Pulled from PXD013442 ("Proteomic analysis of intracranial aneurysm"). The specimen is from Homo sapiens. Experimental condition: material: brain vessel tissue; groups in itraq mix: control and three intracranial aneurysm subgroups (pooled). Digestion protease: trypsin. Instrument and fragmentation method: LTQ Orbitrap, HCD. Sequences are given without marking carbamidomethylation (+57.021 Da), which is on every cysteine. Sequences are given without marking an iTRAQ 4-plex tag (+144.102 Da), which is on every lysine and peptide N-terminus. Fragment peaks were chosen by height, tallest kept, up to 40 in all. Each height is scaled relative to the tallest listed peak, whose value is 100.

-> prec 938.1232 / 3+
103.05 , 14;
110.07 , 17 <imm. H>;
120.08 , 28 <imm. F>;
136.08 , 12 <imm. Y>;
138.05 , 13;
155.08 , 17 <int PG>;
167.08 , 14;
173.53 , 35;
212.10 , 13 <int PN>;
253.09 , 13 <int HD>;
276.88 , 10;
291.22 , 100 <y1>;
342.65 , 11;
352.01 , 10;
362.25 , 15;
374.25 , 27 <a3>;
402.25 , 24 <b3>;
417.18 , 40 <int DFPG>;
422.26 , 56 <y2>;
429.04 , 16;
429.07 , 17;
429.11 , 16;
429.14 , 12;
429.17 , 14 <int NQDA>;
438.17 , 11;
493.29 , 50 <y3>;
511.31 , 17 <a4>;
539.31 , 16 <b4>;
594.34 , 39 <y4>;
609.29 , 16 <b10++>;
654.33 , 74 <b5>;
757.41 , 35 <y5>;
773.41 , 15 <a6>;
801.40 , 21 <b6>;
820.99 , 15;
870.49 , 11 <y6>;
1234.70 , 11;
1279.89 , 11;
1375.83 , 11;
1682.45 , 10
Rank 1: GSIHDFPGFDPNQDAEALYTAMK
Estimated confidence: very high
Formula: C120[13C]6H186N30[15N]2O39S | Calculated mass: 2811.3418 Da | Backbone bonds with an ion: 11 of 22 | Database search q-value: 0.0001 | Taxon: Homo sapiens | Precursor neutral mass: 2811.348 Da